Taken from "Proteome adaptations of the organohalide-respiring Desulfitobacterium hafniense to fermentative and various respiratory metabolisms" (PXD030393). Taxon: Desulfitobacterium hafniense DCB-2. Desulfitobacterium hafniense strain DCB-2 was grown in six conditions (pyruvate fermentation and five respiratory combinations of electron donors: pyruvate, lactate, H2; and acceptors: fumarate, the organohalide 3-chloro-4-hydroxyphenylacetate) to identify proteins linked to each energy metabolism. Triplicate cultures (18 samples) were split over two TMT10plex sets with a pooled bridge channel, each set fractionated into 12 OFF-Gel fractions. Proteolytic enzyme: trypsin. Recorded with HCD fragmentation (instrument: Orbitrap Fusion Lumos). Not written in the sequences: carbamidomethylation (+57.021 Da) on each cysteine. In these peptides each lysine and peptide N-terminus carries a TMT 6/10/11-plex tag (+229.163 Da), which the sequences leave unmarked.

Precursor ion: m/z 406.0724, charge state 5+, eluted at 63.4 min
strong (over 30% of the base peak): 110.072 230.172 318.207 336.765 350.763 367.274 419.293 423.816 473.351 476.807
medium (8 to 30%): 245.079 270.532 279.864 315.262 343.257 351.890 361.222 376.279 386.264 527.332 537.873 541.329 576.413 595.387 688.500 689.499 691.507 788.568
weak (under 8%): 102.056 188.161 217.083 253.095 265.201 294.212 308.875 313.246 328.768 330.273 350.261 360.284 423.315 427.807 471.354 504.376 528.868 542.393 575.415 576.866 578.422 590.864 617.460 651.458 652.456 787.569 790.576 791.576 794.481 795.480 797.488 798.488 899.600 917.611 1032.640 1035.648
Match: IKHDEVLKK
Estimated confidence: 99%
Competing matches: nothing close
Modifications: only the fixed ones; Molecular formula: C82[13C]16H168N18[15N]4O22; Monoisotopic mass: 2025.3122 Da; Precursor error: +6.6 ppm; Share of listed intensity explained: 72%; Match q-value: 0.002; Precursor neutral mass: 2025.326 Da; Order taken from the database: none
Annotation:
| m/z | ion |
|---|---|
| 102.056 | imm. E |
| 110.072 | imm. H |
| 217.083 | DE-CO internal |
| 230.172 | cleaved tag |
| 245.079 | DE internal |
| 253.095 | HD internal |
| 279.864 | b3^3+ |
| 315.262 | a1 |
| 318.207 | b4^3+ |
| 343.257 | b1 |
| 350.763 | b2^2+ |
| 361.222 | b5^3+ |
| 367.274 | y2^2+ |
| 376.279 | y1 |
| 419.293 | b3^2+ |
| 423.816 | y3^2+ |
| 471.354 | LK internal |
| 473.351 | y4^2+ |
| 476.807 | b4^2+ |
| 528.868 | y5-H2O^2+ |
| 537.873 | y5^2+ |
| 541.329 | b5^2+ |
| 590.864 | b6^2+ |
| 595.387 | y6^2+ |